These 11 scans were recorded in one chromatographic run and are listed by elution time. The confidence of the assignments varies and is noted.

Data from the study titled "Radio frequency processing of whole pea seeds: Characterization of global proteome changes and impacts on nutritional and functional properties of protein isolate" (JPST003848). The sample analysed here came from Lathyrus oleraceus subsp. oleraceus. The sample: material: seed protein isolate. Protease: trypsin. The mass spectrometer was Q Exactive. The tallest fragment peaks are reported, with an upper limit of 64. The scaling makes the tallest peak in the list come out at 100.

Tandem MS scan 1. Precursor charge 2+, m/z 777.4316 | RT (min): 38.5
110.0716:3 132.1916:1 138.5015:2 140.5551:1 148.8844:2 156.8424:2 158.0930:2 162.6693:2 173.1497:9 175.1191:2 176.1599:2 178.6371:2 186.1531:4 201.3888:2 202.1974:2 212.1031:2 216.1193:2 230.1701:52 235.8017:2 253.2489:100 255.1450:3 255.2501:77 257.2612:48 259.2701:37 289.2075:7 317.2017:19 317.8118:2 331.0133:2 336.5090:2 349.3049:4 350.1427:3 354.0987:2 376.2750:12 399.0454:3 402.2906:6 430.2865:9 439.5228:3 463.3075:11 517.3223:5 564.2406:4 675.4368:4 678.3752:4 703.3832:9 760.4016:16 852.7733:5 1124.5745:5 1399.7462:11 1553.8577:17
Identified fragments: 230.1701 -> whole tag; 289.2075 -> a1; 317.2017 -> b1; 376.2750 -> y1; 402.2906 -> a2; 430.2865 -> b2; 463.3075 -> y2; 517.3223 -> b3; 703.3832 -> b5; 760.4016 -> b6; 1124.5745 -> y9; 1553.8577 -> prec
Leading candidate: [TMT6plex]-SISEGGPYASK[TMT6plex] [90%]

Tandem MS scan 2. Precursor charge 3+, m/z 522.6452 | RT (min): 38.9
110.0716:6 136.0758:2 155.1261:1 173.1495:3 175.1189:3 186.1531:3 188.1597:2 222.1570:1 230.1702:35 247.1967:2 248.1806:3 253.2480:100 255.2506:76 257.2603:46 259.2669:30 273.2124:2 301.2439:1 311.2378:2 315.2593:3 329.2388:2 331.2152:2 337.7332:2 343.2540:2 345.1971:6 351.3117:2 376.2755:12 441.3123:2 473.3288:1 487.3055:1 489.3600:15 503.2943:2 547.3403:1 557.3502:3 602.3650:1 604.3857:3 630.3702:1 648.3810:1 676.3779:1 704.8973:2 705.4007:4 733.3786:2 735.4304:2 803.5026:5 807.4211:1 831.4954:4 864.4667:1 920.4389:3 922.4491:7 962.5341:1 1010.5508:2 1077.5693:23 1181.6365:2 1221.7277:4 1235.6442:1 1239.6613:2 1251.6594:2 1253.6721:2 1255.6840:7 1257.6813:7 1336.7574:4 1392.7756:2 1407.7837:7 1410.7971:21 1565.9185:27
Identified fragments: 230.1702 -> whole tag; 345.1971 -> b1; 376.2755 -> y1; 489.3600 -> y2; 602.3650 -> y6-H2O++; 604.3857 -> y3; 735.4304 -> y4; 803.5026 -> a3; 831.4954 -> b3; 864.4667 -> y5; 962.5341 -> b4; 1077.5693 -> b5; 1221.7277 -> y6; 1565.9185 -> prec
Leading candidate: [TMT6plex]-DK[TMT6plex]EMDLK[TMT6plex] [95%]

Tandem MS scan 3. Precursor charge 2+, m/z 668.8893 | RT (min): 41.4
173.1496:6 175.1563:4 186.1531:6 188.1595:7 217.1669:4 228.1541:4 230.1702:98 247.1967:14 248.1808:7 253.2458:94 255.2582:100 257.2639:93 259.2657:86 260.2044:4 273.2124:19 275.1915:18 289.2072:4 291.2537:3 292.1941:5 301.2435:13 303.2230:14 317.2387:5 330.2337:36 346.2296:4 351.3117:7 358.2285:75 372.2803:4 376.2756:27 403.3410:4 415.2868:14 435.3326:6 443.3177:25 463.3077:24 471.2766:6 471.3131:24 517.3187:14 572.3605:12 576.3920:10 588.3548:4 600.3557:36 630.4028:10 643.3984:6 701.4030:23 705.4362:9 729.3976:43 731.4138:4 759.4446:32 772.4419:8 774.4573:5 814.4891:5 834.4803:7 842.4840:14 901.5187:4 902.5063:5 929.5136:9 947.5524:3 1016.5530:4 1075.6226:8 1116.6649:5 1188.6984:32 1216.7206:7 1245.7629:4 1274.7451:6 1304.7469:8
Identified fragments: none
Leading candidate: no confident match

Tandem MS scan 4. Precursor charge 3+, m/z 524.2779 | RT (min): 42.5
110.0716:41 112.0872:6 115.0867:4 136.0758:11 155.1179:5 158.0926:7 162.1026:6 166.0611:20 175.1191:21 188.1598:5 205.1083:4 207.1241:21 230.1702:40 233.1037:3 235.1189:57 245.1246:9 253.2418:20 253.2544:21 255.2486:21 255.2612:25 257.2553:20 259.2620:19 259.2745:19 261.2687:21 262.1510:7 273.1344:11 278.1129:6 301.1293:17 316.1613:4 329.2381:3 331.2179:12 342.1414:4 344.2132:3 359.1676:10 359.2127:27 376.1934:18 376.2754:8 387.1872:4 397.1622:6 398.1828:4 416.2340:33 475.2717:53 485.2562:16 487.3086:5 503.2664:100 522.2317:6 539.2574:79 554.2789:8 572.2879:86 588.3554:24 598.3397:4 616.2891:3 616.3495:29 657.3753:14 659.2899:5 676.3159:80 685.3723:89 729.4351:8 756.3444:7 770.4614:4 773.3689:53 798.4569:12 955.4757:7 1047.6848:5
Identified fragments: none
Leading candidate: unidentified

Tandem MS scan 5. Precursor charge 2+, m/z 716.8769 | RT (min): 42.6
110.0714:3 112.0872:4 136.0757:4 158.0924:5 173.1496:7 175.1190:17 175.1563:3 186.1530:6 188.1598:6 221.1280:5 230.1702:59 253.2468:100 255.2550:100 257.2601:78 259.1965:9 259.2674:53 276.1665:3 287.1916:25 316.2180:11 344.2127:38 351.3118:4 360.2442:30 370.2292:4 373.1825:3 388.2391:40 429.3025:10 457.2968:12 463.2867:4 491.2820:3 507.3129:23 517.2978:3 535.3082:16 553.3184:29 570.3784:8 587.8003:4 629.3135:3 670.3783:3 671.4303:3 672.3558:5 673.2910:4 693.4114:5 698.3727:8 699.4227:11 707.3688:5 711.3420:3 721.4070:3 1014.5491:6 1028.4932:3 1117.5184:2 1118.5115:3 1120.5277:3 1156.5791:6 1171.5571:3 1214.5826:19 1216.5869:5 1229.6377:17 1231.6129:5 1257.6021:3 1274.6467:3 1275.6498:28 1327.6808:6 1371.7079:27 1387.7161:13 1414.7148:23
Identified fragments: none
Leading candidate: no confident match

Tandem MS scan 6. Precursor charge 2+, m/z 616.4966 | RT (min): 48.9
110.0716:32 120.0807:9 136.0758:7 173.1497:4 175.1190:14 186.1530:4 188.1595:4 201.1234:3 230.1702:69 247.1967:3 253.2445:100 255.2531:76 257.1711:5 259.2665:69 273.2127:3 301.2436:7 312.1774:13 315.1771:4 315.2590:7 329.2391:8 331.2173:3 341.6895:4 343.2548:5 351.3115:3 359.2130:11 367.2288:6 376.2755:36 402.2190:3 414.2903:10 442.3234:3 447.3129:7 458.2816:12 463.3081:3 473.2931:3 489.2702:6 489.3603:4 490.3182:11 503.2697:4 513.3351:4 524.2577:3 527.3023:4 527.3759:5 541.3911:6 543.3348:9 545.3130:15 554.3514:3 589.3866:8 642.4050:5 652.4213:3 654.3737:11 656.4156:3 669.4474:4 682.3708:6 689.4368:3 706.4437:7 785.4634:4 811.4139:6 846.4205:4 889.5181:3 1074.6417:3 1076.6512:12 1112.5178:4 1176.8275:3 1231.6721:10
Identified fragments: none
Leading candidate: no reliable match

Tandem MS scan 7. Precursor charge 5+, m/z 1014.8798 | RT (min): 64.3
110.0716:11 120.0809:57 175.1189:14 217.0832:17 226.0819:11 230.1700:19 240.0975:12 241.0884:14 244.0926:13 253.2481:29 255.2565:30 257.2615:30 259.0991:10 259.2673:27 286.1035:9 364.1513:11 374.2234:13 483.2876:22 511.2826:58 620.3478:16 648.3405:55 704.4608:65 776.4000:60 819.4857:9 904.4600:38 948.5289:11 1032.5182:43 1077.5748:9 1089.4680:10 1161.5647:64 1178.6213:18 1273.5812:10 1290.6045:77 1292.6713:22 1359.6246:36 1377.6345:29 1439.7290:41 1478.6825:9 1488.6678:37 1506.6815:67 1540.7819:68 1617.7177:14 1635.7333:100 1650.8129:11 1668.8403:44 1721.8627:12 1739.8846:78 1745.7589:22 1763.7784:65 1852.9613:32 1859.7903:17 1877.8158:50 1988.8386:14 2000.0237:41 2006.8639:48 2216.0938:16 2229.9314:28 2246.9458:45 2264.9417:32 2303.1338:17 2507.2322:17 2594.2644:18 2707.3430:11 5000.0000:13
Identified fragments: none
Leading candidate: no reliable match

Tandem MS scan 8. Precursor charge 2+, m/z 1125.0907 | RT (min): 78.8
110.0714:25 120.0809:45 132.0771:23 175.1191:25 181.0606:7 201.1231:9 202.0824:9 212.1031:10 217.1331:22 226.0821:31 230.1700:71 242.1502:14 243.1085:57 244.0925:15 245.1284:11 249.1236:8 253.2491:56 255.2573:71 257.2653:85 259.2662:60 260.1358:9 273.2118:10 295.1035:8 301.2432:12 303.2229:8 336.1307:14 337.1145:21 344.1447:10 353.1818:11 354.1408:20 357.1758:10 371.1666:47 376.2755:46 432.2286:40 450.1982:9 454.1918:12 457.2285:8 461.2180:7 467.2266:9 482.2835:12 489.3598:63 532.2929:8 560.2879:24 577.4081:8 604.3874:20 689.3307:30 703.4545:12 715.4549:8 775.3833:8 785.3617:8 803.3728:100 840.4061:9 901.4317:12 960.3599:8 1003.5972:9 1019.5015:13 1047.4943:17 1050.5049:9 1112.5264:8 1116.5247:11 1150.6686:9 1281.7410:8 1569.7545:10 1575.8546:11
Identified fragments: none
Leading candidate: no peptide assigned
A peptide near this m/z would explain some peaks: [TMT6plex]-SDQENPFIFESNQFQTLFENENGHIR, charge 3, m/z 1123.87; its peaks: 175.1191 -> y1; 432.2286 -> b2; 482.2835 -> y4; 560.2879 -> b3; 689.3307 -> b4; 803.3728 -> b5; 1047.4943 -> b7

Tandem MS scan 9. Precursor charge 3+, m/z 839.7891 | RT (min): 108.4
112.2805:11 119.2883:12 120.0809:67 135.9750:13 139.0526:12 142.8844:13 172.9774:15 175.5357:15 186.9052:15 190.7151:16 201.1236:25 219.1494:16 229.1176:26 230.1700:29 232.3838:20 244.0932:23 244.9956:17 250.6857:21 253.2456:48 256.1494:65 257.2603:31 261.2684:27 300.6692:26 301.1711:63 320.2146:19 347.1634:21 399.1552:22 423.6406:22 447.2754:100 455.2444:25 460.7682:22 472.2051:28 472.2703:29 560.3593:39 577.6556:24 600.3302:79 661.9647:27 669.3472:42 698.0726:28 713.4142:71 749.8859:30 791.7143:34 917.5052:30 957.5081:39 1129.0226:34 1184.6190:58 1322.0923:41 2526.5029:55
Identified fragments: none
Leading candidate: unidentified

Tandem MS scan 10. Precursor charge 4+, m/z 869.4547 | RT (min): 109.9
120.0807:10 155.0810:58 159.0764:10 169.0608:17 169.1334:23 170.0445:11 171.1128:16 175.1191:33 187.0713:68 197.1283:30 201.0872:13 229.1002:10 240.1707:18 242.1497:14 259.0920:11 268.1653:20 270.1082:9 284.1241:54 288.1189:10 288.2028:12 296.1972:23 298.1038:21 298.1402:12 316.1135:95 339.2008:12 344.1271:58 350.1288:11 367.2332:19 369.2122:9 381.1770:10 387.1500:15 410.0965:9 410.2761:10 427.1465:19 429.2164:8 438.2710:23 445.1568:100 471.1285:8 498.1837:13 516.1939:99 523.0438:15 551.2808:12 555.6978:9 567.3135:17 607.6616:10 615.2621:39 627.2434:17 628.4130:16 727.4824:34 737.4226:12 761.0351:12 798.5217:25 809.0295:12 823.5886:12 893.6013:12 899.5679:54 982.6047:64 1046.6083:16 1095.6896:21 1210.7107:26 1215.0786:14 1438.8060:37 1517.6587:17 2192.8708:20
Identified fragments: 155.0810 -> int PG; 159.0764 -> a2; 169.0608 -> b2-H2O; 169.1334 -> int PV-CO; 171.1128 -> int AV; 175.1191 -> y1; 187.0713 -> b2; 197.1283 -> int PV; 201.0872 -> int EA; 229.1002 -> int PM; 242.1497 -> int QL; 259.0920 -> int EE; 268.1653 -> int PGI; 284.1241 -> int PGE; 288.1189 -> a3; 288.2028 -> y2; 296.1972 -> int PVV; 298.1038 -> b3-H2O; 298.1402 -> int AEP; 316.1135 -> b3; 339.2008 -> int VAAP; 344.1271 -> int PMD; 367.2332 -> int PVVA; 381.1770 -> int PGEP; 387.1500 -> int GEEA; 427.1465 -> b4-H2O; 438.2710 -> int PVVAA; 445.1568 -> b4; 498.1837 -> b5-H2O; 516.1939 -> b5; 551.2808 -> int PGIPGE; 615.2621 -> b6; 627.2434 -> int PGEPMD; 628.4130 -> y5; 727.4824 -> y6; 798.5217 -> y7; 899.5679 -> y8; 982.6047 -> y9-CH4SO; 1046.6083 -> y9; 1095.6896 -> y10-CH4SO; 1210.7107 -> y11-CH4SO; 1438.8060 -> y13-CH4SO
Leading candidate: [Acetyl]-SGEEAVVAAEPVVAAPGIPGEPMDIM[Oxidation]TAVQLVLR [85%] / another sequence or form [15%]

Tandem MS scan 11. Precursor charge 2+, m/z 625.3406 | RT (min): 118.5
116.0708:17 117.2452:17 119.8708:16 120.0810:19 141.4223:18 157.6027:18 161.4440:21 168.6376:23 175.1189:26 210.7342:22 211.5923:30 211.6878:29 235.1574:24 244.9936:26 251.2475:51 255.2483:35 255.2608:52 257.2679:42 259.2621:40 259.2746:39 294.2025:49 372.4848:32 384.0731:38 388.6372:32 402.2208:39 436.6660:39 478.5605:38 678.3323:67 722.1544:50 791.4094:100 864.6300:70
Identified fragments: none
Leading candidate: unknown